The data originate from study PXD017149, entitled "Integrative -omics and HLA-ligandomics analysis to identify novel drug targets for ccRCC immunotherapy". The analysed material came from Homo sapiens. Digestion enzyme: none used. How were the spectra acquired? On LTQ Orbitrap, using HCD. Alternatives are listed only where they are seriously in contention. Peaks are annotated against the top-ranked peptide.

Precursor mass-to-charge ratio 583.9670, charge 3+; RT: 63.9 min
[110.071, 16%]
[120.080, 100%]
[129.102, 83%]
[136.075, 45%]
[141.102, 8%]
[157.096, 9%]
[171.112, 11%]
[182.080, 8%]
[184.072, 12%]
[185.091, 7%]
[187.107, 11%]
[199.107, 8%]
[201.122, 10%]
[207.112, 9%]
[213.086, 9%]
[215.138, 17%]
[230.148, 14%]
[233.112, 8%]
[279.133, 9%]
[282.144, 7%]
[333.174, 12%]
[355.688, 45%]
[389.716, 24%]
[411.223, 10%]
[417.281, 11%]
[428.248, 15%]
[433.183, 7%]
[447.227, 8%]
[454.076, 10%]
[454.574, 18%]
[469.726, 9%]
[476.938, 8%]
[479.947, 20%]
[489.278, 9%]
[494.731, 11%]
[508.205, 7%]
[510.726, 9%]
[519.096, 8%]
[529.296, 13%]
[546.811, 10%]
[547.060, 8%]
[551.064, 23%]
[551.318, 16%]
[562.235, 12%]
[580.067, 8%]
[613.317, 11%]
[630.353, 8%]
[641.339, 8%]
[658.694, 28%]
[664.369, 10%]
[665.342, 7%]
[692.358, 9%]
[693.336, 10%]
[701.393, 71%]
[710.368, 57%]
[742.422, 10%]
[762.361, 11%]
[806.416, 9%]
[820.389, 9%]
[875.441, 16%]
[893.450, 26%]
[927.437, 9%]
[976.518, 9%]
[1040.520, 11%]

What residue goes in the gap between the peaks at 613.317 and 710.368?
The difference is 97.051, which corresponds to proline (P), residue mass 97.053.

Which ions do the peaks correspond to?
y1 +Y 182.080; y3 +KT 411.223; y5 +TT 613.317; y6 +P 710.368; y6(2+) 355.688; b5 693.336; b6 +L 806.416; b7 +S 893.450; b7(2+) 447.227; b8 +F 1040.520; y6-18 692.358; y8-17 927.437; b6-64 742.422; b7-18 875.441; b8-64 976.518; a2 215.138; a5 665.342; internal-PTTK 428.248; internal-ERM(ox) 433.183; internal-PTTKT 529.296; imm F 120.080; imm Y 136.075

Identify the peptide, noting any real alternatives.
LERM(ox)FLSFPTTKTY
How sure: 99%
Other possibilities: n/a

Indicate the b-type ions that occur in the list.
b5, b6, b7 and b8.